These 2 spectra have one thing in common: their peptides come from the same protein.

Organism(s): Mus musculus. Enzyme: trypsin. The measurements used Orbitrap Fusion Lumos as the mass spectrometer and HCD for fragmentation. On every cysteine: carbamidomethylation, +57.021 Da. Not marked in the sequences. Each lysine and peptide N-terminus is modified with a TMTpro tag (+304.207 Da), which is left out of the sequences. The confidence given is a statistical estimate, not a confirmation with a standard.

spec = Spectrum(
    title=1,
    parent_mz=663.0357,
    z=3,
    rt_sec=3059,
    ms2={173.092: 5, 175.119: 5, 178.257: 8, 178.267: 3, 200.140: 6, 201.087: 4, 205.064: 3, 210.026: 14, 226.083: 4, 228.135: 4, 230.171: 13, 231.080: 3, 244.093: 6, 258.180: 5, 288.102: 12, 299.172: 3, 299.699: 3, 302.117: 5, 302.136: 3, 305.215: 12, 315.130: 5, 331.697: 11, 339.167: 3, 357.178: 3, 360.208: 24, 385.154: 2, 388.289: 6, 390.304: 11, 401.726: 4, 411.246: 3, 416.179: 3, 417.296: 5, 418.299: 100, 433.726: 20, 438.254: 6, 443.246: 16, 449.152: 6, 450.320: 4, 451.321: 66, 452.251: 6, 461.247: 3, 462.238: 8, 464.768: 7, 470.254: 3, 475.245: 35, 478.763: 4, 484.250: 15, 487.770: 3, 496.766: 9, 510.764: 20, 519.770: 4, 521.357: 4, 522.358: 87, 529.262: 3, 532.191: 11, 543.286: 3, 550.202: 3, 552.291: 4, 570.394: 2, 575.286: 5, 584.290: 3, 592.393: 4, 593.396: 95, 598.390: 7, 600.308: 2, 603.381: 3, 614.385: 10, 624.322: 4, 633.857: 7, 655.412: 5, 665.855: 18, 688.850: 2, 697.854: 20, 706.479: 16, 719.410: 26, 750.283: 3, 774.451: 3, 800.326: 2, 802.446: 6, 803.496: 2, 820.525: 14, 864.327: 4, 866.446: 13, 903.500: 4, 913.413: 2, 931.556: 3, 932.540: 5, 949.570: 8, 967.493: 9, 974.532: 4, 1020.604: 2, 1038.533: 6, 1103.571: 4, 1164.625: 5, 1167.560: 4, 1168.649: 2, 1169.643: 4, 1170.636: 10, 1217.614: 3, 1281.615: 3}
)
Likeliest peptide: LPM[Oxidation]GM[Oxidation]TAENLAAK
Assignment confidence: 99%
Ion assignments: 451.321 = y1 | 522.358 = y2 | 593.396 = y3 | 706.479 = y4 | 820.525 = y5 | 949.570 = y6 | 1020.604 = y7 | 418.299 = b1 | 719.410 = b4 | 866.446 = b5 | 967.493 = b6 | 1038.533 = b7 | 1281.615 = b9 | 803.496 = y5-17 | 931.556 = y6-18 | 932.540 = y6-17 | 598.390 = b3-64 | 655.412 = b4-64 | 802.446 = b5-64 | 903.500 = b6-64 | 974.532 = b7-64 | 1103.571 = b8-64 | 1217.614 = b9-64 | 390.304 = a1 | 173.092 = internal-TA | 200.140 = internal-NL-28 | 201.087 = internal-AE | 205.064 = internal-M[Oxidation]G | 226.083 = internal-EN-18 | 228.135 = internal-NL | 244.093 = internal-EN | 299.172 = internal-NLA | 302.117 = internal-PM[Oxidation]G | 302.136 = internal-TAE | 315.130 = internal-AEN | 339.167 = internal-ENL-18 | 357.178 = internal-ENL | 416.179 = internal-TAEN | 449.152 = internal-PM[Oxidation]GM[Oxidation] | 550.202 = internal-PM[Oxidation]GM[Oxidation]T | 305.215 = whole tag

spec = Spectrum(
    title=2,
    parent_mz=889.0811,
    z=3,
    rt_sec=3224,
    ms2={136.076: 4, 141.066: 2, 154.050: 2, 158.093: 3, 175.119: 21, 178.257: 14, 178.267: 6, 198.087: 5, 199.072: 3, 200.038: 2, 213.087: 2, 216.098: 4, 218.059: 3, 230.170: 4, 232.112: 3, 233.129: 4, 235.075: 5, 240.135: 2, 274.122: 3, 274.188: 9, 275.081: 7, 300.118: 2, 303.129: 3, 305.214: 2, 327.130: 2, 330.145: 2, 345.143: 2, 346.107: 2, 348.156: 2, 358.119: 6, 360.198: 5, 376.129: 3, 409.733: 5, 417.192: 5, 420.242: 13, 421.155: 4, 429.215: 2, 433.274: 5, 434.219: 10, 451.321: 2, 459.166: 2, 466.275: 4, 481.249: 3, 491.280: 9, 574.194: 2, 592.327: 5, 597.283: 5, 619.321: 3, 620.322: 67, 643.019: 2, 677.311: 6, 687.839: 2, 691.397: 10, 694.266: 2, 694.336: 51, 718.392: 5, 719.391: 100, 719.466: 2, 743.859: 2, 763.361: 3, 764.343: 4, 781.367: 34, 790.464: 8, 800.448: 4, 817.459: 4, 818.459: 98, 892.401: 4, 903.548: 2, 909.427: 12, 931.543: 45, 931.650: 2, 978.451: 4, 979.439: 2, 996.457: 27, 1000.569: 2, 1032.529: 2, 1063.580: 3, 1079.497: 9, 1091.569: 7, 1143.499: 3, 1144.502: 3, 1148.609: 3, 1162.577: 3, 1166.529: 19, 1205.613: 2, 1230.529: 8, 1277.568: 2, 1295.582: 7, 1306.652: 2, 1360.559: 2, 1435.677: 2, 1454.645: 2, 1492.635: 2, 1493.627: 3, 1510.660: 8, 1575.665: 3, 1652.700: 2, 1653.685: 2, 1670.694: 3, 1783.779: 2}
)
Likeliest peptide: DAEVVLCGGTESM[Oxidation]SQSPYCVR
Assignment confidence: 99%
Ion assignments: 175.119 = y1 | 274.188 = y2 | 434.219 = y3 | 597.283 = y4 | 694.336 = y5 | 781.367 = y6 | 909.427 = y7 | 996.457 = y8 | 1143.499 = y9 | 1230.529 = y10 | 420.242 = b1 | 491.280 = b2 | 620.322 = b3 | 719.391 = b4 | 818.459 = b5 | 931.543 = b6 | 1091.569 = b7 | 1205.613 = b9 | 158.093 = y1-17 | 417.192 = y3-17 | 677.311 = y5-17 | 763.361 = y6-18 | 764.343 = y6-17 | 892.401 = y7-17 | 978.451 = y8-18 | 979.439 = y8-17 | 1079.497 = y9-64 | 1166.529 = y10-64 | 1510.660 = y14-64 | 1670.694 = y15-64 | 1783.779 = y16-64 | 800.448 = b5-18 | 592.327 = a3 | 691.397 = a4 | 790.464 = a5 | 903.548 = a6 | 1063.580 = a7 | 198.087 = internal-SQ-18 | 216.098 = internal-SQ | 218.059 = internal-CG | 235.075 = internal-SM[Oxidation] | 274.122 = internal-LC | 275.081 = internal-CGG | 303.129 = internal-SQS | 330.145 = internal-SPY-18 | 345.143 = internal-GGTE | 348.156 = internal-SPY | 376.129 = internal-CGGT | 421.155 = internal-PYC | 136.076 = immonium Y | 305.214 = whole tag | 1144.502 = y9 iso1

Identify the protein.
3-ketoacyl-CoA thiolase, mitochondrial (Acaa2, Q8BWT1).

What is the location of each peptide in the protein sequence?
DAEVVLCGGTESMSQSPYCVR (110-130), LPMGMTAENLAAK (159-171).

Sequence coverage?
34 of its 397 residues (9%).